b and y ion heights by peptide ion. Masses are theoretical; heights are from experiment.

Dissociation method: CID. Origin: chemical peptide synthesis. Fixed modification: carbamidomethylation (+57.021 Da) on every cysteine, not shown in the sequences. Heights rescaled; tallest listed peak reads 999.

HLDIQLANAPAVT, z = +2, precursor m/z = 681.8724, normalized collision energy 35
387.224 -> 150 (y4)
453.246 -> 10 (b8++)
458.261 -> 60 (y5)
479.261 -> 10 (b4)
488.764 -> 50 (b9++)
537.291 -> 20 (b10++)
572.304 -> 190 (y6)
607.320 -> 30 (b5)
622.343 -> 999 (b12++)
643.341 -> 50 (y7)
720.404 -> 60 (b6)
756.425 -> 20 (y8)
791.441 -> 90 (b7)
884.484 -> 10 (y9)
905.484 -> 110 (b8)
976.521 -> 330 (b9)
1144.611 -> 60 (b11)

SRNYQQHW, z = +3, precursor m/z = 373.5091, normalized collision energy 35
205.097 -> 128 (y1)
235.611 -> 43 (y3++)
244.140 -> 57 (b2)
261.127 -> 157 (b4++)
299.640 -> 100 (y4++)
325.156 -> 642 (b5++)
342.156 -> 185 (y2)
358.183 -> 999 (b3)
381.172 -> 100 (y5++)
389.186 -> 57 (b6++)
438.193 -> 43 (y6++)
457.715 -> 271 (b7++)
470.215 -> 657 (y3)
516.244 -> 43 (y7++)
521.247 -> 285 (b4)
598.273 -> 114 (y4)
649.305 -> 14 (b5)

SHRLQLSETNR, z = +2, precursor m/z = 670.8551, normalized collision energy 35
225.098 -> 158 (b2)
289.162 -> 32 (y2)
303.646 -> 11 (y5++)
311.675 -> 53 (b5++)
381.199 -> 179 (b3)
390.210 -> 431 (y3)
411.733 -> 21 (b7++)
424.217 -> 21 (y7++)
476.254 -> 999 (b8++)
494.283 -> 74 (b4)
519.252 -> 74 (y4)
526.778 -> 53 (b9++)
558.810 -> 305 (y9++)
583.799 -> 74 (b10++)
606.284 -> 326 (y5)
622.342 -> 210 (b5)
627.339 -> 168 (y10++)
719.368 -> 252 (y6)
735.426 -> 200 (b6)
822.458 -> 84 (b7)
847.427 -> 273 (y7)
951.501 -> 599 (b8)
960.511 -> 641 (y8)
1052.548 -> 63 (b9)
1166.591 -> 305 (b10)

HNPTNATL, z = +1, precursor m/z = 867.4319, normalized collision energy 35
252.109 -> 40 (b2)
450.210 -> 50 (b4)
519.277 -> 10 (y5)
564.253 -> 90 (b5)
616.330 -> 999 (y6)
635.290 -> 320 (b6)
730.373 -> 170 (y7)
736.337 -> 220 (b7)

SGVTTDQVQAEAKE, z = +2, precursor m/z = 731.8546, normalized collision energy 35
244.129 -> 80 (b3)
276.155 -> 320 (y2)
345.177 -> 150 (b4)
347.193 -> 549 (y3)
446.225 -> 90 (b5)
476.235 -> 390 (y4)
509.246 -> 50 (y9++)
547.272 -> 999 (y5)
559.770 -> 30 (y10++)
561.251 -> 200 (b6)
610.294 -> 709 (y11++)
658.328 -> 450 (b13++)
659.828 -> 280 (y12++)
675.331 -> 779 (y6)
688.339 -> 60 (y13++)
689.310 -> 180 (b7)
774.399 -> 410 (y7)
788.378 -> 549 (b8)
902.458 -> 390 (y8)
916.437 -> 629 (b9)
987.474 -> 440 (b10)
1017.485 -> 769 (y9)
1116.517 -> 739 (b11)
1118.532 -> 629 (y10)
1187.554 -> 999 (b12)
1219.580 -> 529 (y11)
1315.649 -> 10 (b13)

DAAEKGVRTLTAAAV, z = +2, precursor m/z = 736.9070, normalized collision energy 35
258.108 -> 60 (b3)
336.172 -> 10 (b7++)
387.151 -> 110 (b4)
414.222 -> 40 (b8++)
432.245 -> 50 (y5)
464.746 -> 20 (b9++)
479.788 -> 30 (y10++)
515.246 -> 40 (b5)
521.288 -> 50 (b10++)
543.835 -> 130 (y11++)
545.329 -> 30 (y6)
571.812 -> 110 (b11++)
572.267 -> 150 (b6)
607.330 -> 390 (b12++)
608.356 -> 150 (y12++)
642.849 -> 679 (b13++)
643.875 -> 310 (y13++)
646.377 -> 100 (y7)
671.336 -> 150 (b7)
678.367 -> 999 (b14++)
679.394 -> 679 (y14++)
802.478 -> 110 (y8)
827.437 -> 190 (b8)
901.547 -> 90 (y9)
928.485 -> 40 (b9)
958.568 -> 350 (y10)
1041.569 -> 200 (b10)
1086.663 -> 80 (y11)
1142.616 -> 50 (b11)
1213.654 -> 20 (b12)
1215.706 -> 20 (y12)
1284.691 -> 50 (b13)

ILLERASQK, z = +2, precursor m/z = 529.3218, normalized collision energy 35
227.175 -> 320 (b2)
275.171 -> 20 (y2)
295.174 -> 30 (y5++)
340.259 -> 40 (b3)
359.696 -> 10 (y6++)
362.203 -> 60 (y3)
392.240 -> 10 (b7++)
416.238 -> 669 (y7++)
433.241 -> 70 (y4)
456.269 -> 20 (b8++)
469.302 -> 40 (b4)
472.780 -> 809 (y8++)
589.342 -> 220 (y5)
625.403 -> 110 (b5)
696.440 -> 100 (b6)
718.384 -> 310 (y6)
783.472 -> 170 (b7)
831.468 -> 999 (y7)
911.531 -> 450 (b8)
944.552 -> 70 (y8)

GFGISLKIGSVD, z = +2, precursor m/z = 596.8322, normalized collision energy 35
205.097 -> 50 (b2)
233.113 -> 30 (y2)
262.119 -> 140 (b3)
320.145 -> 30 (y3)
375.203 -> 180 (b4)
377.167 -> 40 (y4)
408.753 -> 10 (b8++)
409.735 -> 20 (y8++)
437.263 -> 20 (b9++)
462.235 -> 80 (b5)
466.277 -> 80 (y9++)
480.779 -> 70 (b10++)
490.251 -> 130 (y5)
494.787 -> 140 (y10++)
530.313 -> 380 (b11++)
568.322 -> 410 (y11++)
575.319 -> 280 (b6)
618.346 -> 250 (y6)
703.414 -> 100 (b7)
731.430 -> 230 (y7)
816.498 -> 110 (b8)
818.462 -> 999 (y8)
873.519 -> 90 (b9)
931.546 -> 80 (y9)
960.551 -> 100 (b10)
988.567 -> 120 (y10)
1059.620 -> 30 (b11)

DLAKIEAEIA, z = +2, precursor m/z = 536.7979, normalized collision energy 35
203.139 -> 100 (y2)
229.118 -> 60 (b2)
300.155 -> 40 (b3)
332.182 -> 20 (y3)
335.692 -> 10 (b6++)
371.211 -> 20 (b7++)
387.224 -> 20 (y7++)
403.219 -> 80 (y4)
422.742 -> 30 (y8++)
428.250 -> 70 (b4)
435.732 -> 130 (b8++)
479.284 -> 120 (y9++)
492.274 -> 999 (b9++)
532.261 -> 60 (y5)
645.345 -> 50 (y6)
670.377 -> 130 (b6)
741.414 -> 60 (b7)
773.440 -> 30 (y7)
844.477 -> 80 (y8)
870.457 -> 669 (b8)
983.541 -> 40 (b9)

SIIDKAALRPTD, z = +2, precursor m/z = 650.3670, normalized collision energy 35
201.123 -> 70 (b2)
235.092 -> 20 (y2)
314.207 -> 60 (b3)
332.145 -> 190 (y3)
429.234 -> 100 (b4)
436.253 -> 190 (y8++)
484.798 -> 90 (b9++)
488.246 -> 300 (y4)
493.767 -> 140 (y9++)
533.324 -> 30 (b10++)
550.309 -> 330 (y10++)
557.329 -> 80 (b5)
583.848 -> 230 (b11++)
601.330 -> 290 (y5)
606.851 -> 50 (y11++)
628.366 -> 350 (b6)
672.367 -> 649 (y6)
699.404 -> 110 (b7)
743.405 -> 999 (y7)
812.488 -> 150 (b8)
871.500 -> 310 (y8)
968.589 -> 470 (b9)
986.527 -> 340 (y9)
1099.611 -> 130 (y10)

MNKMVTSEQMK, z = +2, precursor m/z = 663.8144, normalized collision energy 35
246.091 -> 70 (b2)
278.153 -> 40 (y2)
374.186 -> 130 (b3)
406.212 -> 60 (y3)
411.705 -> 10 (y7++)
505.226 -> 350 (b4)
525.241 -> 10 (b9++)
535.254 -> 60 (y4)
541.273 -> 519 (y9++)
590.762 -> 30 (b10++)
598.294 -> 150 (y10++)
604.295 -> 410 (b5)
622.286 -> 200 (y5)
705.342 -> 90 (b6)
723.334 -> 739 (y6)
792.374 -> 30 (b7)
822.403 -> 899 (y7)
921.417 -> 80 (b8)
953.443 -> 999 (y8)
1049.475 -> 50 (b9)
1081.538 -> 170 (y9)
1180.516 -> 80 (b10)
1195.581 -> 20 (y10)

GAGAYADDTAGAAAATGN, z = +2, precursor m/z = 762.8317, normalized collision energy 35
257.124 -> 41 (b4)
291.130 -> 257 (y3)
362.167 -> 299 (y4)
420.188 -> 113 (b5)
433.204 -> 608 (y5)
491.225 -> 144 (b6)
504.241 -> 803 (y6)
575.278 -> 113 (y7)
606.252 -> 165 (b7)
632.300 -> 484 (y8)
703.337 -> 299 (y9)
721.279 -> 185 (b8)
804.385 -> 196 (y10)
822.326 -> 175 (b9)
893.364 -> 546 (b10)
919.412 -> 113 (y11)
950.385 -> 134 (b11)
1021.422 -> 947 (b12)
1034.438 -> 185 (y12)
1092.459 -> 999 (b13)
1105.476 -> 175 (y13)
1163.496 -> 608 (b14)
1234.533 -> 639 (b15)
1268.539 -> 93 (y14)
1335.581 -> 216 (b16)
1392.603 -> 41 (b17)